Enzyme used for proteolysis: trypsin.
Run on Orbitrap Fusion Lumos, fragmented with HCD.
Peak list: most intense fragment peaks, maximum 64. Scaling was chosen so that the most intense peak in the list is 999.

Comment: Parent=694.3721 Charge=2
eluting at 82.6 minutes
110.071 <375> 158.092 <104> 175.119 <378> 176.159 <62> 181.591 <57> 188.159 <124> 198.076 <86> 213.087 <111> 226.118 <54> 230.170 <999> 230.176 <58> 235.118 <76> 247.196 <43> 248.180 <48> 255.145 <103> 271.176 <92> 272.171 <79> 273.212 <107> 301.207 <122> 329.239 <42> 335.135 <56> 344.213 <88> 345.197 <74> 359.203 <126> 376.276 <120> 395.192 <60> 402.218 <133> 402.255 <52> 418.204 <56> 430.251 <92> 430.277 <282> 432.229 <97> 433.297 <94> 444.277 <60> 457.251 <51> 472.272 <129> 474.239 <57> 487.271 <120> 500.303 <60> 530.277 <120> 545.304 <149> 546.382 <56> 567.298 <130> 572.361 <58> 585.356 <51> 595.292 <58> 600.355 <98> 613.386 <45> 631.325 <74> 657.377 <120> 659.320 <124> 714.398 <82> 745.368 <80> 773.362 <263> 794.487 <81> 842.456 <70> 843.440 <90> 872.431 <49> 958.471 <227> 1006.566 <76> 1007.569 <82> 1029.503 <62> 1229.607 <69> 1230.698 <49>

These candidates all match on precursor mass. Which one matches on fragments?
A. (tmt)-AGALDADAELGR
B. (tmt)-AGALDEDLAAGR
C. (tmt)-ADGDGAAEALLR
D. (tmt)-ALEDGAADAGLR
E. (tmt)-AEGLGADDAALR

The peptide is (tmt)-AEGLGADDAALR (E).

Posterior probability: 99%
Peak identities:
* 230.170 = intact tag
* 175.119 = y1
* 430.277 = y4
* 958.471 = b8
* 545.304 = y5
* 301.207 = b1
* 657.377 = b5
* 487.271 = b3
* 273.212 = a1
* 158.092 = y1-NH3
* 600.355 = b4
* 430.251 = b2
* 271.176 = y2-NH3
* 843.440 = b7
* 1029.503 = b9
* 572.361 = a4
* 402.255 = a2